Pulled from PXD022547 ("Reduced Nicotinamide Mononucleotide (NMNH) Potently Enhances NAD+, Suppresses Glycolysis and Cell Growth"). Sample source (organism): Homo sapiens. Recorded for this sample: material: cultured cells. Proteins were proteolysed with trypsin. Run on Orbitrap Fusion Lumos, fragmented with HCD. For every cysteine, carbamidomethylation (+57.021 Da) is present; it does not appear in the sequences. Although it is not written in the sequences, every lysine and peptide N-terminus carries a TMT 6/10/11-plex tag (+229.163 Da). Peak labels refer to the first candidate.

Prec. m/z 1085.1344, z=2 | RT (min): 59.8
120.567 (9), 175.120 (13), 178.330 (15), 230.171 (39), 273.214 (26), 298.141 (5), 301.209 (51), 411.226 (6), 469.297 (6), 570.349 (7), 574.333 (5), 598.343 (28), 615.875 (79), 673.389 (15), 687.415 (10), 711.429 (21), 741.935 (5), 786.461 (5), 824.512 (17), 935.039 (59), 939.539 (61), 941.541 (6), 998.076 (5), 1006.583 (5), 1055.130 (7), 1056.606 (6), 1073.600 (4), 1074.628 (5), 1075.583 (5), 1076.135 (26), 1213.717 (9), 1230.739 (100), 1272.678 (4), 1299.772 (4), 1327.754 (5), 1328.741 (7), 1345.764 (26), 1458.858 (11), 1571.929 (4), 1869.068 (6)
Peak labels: 175.12 (y1 +R), 574.33 (y5), 687.42 (y6 +I), 1230.74 (y9 +GKE), 615.88 (y9++), 1345.76 (y10 +N(+0.98)), 673.39 (y10++), 1458.86 (y11 +L), 1571.93 (y12 +I), 1869.07 (y15 +PAE), 935.04 (y15++), 301.21 (b1 +A), 469.30 (b3 +PA), 598.34 (b4 +E), 711.43 (b5 +I), 824.51 (b6 +L), 939.54 (b7 +N(+0.98)), 741.94 (b10++ +GKE), 941.54 (b14++), 998.08 (b15++ +I), 1213.72 (y9-NH3), 1327.75 (y10-H2O), 1328.74 (y10-NH3), 273.21 (a1), 570.35 (a4), 1076.14 (precursor-H2O++), 298.14 (internal PAE), 411.23 (internal PAEI), 230.17 (tag ion)
Best hit: APAEILN(+0.98)GKEISAQIR (confident, 99%)
Molecular formula: C90[13C]8H167N23[15N]2O29 | Calculated monoisotopic mass: 2168.2571 Da | Precursor mass error: -1.3 ppm | Explained intensity: 90% | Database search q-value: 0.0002 | Organism: Homo sapiens | Stretches of unproven order: P2-A3, G8-E10, S12-Q14